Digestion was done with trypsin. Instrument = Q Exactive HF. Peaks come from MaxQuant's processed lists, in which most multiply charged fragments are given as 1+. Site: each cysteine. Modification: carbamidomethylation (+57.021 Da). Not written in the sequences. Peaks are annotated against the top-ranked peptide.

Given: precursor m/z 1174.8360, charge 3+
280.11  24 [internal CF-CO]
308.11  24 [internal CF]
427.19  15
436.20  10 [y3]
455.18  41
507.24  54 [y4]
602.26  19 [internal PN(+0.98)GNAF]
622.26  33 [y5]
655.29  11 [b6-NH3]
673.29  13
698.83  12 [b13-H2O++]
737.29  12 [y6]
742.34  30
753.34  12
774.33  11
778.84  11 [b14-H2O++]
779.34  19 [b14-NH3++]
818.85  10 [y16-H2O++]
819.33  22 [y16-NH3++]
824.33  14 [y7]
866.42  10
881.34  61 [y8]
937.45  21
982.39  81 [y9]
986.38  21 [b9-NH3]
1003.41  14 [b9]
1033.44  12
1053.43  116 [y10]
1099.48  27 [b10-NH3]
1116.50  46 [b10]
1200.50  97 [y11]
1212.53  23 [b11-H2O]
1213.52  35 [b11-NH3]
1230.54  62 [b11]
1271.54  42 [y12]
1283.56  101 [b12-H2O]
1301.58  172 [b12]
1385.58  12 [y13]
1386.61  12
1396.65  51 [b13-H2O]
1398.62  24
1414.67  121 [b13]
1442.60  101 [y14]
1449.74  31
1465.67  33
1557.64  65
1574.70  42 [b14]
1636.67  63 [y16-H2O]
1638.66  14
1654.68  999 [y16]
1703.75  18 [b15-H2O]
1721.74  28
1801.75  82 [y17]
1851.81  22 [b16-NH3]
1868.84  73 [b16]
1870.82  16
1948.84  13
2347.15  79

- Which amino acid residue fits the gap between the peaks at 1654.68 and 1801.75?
  Delta = 147.07; match: phenylalanine (F) (residue mass 147.07).

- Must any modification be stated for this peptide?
  Yes, this peptide has deamidation on N18.

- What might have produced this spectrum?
  QTFTGHESDINAICFFPN(+0.98)GNAFATGSDDATCR - 98%

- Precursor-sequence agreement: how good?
  From the calculated m/z, 1174.8369, an error of -0.8 ppm follows.

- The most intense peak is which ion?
  The peak at m/z 1654.68 is assigned to y16, which represents the last 16 residues (PNGNAFATGSDDATCR), charge 1+.

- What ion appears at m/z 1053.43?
  Peak at m/z 1053.43, assigned y10: the last 10 residues (ATGSDDATCR), charge 1+.